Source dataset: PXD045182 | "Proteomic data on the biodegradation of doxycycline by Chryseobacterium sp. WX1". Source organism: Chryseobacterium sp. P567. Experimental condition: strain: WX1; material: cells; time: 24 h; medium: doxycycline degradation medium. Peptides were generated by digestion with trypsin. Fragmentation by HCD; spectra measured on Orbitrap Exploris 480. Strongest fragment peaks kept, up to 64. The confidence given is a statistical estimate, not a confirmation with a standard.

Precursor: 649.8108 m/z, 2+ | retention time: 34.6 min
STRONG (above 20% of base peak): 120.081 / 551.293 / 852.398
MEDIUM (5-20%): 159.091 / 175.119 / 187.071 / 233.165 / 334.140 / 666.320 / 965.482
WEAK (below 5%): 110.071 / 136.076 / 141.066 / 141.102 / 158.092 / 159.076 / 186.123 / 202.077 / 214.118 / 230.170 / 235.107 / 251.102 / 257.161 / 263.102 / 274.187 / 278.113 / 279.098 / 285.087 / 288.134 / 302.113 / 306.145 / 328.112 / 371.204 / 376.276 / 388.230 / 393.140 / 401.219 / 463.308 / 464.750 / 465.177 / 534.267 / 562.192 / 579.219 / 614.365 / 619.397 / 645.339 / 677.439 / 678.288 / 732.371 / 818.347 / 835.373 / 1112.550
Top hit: ADFIWDYNVR (99%)
Precursor error: -1.6 ppm; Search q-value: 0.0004
Fragment assignments: 175.119 is y1 | 274.187 is y2 | 388.230 is y3 | 551.293 is y4 | 666.320 is y5 | 852.398 is y6 | 965.482 is y7 | 1112.550 is y8 | 187.071 is b2 | 334.140 is b3 | 158.092 is y1-NH3 | 257.161 is y2-NH3 | 371.204 is y3-NH3 | 534.267 is y4-NH3 | 835.373 is y6-NH3 | 159.076 is a2 | 306.145 is a3 | 186.123 is int. NV-CO | 214.118 is int. NV | 235.107 is int. DF-CO | 251.102 is int. DY-CO | 263.102 is int. DF | 278.113 is int. YN | 279.098 is int. DY | 302.113 is int. WD | 393.140 is int. DYN | 465.177 is int. WDY | 579.219 is int. WDYN | 120.081 is imm(F) | 136.076 is imm(Y) | 159.091 is imm(W)